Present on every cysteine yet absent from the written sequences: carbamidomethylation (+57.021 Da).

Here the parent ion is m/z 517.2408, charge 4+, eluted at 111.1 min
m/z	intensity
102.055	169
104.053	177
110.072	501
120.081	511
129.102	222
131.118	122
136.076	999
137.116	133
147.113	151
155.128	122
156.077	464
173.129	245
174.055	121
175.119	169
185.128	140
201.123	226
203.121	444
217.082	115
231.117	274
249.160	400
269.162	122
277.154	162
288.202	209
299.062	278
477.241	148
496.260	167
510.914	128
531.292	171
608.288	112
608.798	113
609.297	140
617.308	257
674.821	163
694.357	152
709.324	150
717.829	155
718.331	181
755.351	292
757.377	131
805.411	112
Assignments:
y1 +H: 156.077
y2 +L: 269.162
y3³⁺ +H: 136.076
y6 +YHV: 805.411
y8²⁺ +SV: 496.260
y11²⁺ +GGQ: 617.308
y12²⁺ +D: 674.821
y13²⁺ +S: 718.331
b2 +MV: 231.117
y11-NH3²⁺: 608.798
y13-H2O²⁺: 709.324
a2: 203.121
imm(E): 102.055
imm(M): 104.053
imm(H): 110.072
y11-NH3²⁺ M+1: 609.297
Sequences that fit:
- MVVN(+0.98)EGSDGGQSVYHVHLH | 0.98
PTMs: deamidation on N4
Formula: C88H132N26O30S
Theoretical neutral mass: 2064.9323 Da
Bond coverage: 9 of 18
Taxon: Homo sapiens

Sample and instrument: The biological source of the sample is Homo sapiens. The sample: material: prostate tissue (FFPE); method: Super-SILAC spike-in, Q Exactive; extract: whole cell protein extract, FASP, SAX fractionated. MS/MS fragmentation: HCD.